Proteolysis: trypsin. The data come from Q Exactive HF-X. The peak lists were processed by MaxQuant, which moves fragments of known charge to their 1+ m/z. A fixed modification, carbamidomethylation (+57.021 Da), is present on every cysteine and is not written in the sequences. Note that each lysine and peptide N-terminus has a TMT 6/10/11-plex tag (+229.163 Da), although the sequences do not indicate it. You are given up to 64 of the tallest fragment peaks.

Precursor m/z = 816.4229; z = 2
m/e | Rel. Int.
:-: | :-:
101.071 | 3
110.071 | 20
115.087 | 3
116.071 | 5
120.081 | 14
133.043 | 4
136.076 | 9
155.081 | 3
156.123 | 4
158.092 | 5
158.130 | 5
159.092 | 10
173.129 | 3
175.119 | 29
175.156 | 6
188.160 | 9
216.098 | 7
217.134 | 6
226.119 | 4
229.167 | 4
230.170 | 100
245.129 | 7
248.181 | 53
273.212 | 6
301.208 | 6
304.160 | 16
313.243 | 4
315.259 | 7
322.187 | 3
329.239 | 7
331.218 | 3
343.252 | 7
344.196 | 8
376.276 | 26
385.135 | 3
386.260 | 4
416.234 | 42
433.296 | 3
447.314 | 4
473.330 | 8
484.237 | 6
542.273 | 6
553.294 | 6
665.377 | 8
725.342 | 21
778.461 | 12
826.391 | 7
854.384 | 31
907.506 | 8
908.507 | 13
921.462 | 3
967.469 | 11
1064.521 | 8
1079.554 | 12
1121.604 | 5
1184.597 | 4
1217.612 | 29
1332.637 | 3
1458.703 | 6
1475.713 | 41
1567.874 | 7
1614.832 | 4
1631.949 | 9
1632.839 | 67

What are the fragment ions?
  230.170 tag ion
  416.234 b2
  854.384 b6
  175.119 y1
  725.342 b5
  110.071 imm H
  120.081 imm F
  778.461 y6
  1079.554 y9
  967.469 b7
  1064.521 b8
  665.377 y5
  344.196 int. PFV
  907.506 y7
  826.391 a6
  484.237 b7(2+)
  553.294 b3
  301.208 b1
  273.212 a1
  158.092 y1-17
  322.187 y2

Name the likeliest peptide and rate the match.
1) ADHGDELPFVFR - near certain

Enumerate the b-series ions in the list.
b1, b2, b3, b5, b6, b7 and b8.